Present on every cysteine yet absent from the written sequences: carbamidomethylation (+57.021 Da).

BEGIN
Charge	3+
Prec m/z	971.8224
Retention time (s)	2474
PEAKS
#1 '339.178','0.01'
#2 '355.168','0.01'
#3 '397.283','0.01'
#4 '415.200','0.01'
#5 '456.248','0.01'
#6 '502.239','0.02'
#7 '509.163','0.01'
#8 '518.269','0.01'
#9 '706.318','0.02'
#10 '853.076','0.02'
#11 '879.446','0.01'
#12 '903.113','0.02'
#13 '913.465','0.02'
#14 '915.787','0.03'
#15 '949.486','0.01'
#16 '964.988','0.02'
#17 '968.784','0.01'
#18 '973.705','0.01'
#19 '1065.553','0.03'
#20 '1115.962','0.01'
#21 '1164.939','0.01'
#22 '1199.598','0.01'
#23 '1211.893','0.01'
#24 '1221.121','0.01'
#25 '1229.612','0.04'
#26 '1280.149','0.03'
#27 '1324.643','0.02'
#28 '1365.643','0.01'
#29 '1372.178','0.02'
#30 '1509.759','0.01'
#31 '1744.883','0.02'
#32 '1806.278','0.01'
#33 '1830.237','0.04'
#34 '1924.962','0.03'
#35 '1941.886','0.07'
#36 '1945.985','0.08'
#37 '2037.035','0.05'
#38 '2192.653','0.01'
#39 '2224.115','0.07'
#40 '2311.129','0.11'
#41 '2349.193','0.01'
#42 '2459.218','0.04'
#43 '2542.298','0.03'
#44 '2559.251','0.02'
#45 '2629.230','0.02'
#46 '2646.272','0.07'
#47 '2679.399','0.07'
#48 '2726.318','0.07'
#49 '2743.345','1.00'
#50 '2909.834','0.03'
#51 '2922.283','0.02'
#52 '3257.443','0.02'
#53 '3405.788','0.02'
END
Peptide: AVPSTFSWLDTVTVTQDGLSM[+15.9949]MINRK
Match probability: 0.45
Next best: AVPSTFSWLDTVTVTQDGLSMM[+15.9949]INRK, 0.40
Same sequence; the site is what is uncertain.
Organism: Homo sapiens
Ion assignments (top candidate):
415.200: internal-WLD
456.248: b5+
706.318: internal-PSTFSW
1065.553: y9+
1229.612: y21++
1280.149: y22++
1372.178: y24++
1924.962: y17+
2224.115: y19+
2311.129: y20+
2559.251: y22+
2629.230: y23-NH3+
2646.272: y23+
2726.318: y24-NH3+
2743.345: y24+

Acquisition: The sample analysed here came from Homo sapiens. Peptides were generated by digestion with trypsin. The mass spectrometer was maXis.